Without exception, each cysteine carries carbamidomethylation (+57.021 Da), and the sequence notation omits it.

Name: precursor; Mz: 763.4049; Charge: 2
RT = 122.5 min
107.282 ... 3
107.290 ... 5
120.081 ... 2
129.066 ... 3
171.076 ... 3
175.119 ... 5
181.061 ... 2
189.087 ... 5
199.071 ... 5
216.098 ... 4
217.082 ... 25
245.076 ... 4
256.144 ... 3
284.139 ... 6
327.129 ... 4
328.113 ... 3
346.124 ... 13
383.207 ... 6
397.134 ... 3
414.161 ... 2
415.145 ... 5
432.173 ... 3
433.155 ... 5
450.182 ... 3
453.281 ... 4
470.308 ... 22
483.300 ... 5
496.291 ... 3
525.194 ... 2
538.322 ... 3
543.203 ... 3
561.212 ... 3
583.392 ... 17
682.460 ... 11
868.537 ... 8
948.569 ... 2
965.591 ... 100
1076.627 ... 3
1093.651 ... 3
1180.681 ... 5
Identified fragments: 175.119 y(1) +R; 470.308 y(4) +PVV; 583.392 y(5) +L; 682.460 y(6) +V; 868.537 y(7) +W; 965.591 y(8) +P; 483.300 y(8)^2; 1093.651 y(9) +Q; 1180.681 y(10) +S; 217.082 b(2) +TD; 346.124 b(3) +E; 433.155 b(4) +S; 561.212 b(5) +Q; 453.281 y(4)-NH3; 948.569 y(8)-NH3; 1076.627 y(9)-NH3; 199.071 b(2)-H2O; 328.113 b(3)-H2O; 415.145 b(4)-H2O; 543.203 b(5)-H2O; 189.087 a(2); 216.098 internal SQ; 245.076 internal DE; 256.144 internal PW-CO; 284.139 internal PW; 383.207 internal PWV; 496.291 internal PWVL
Best match: TDESQPWVLPVVR - 0.99
Modified residues: none
Chemical formula: C69H108N18O21
Theoretical neutral mass: 1524.7936 Da
Mass error: +1.1 ppm
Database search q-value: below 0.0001
Taxon: Mus musculus

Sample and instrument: The sample under study is from Mus musculus. Sample conditions: genotype: wild type. Protease used: trypsin. Instrument: Q Exactive Plus; fragmentation: HCD.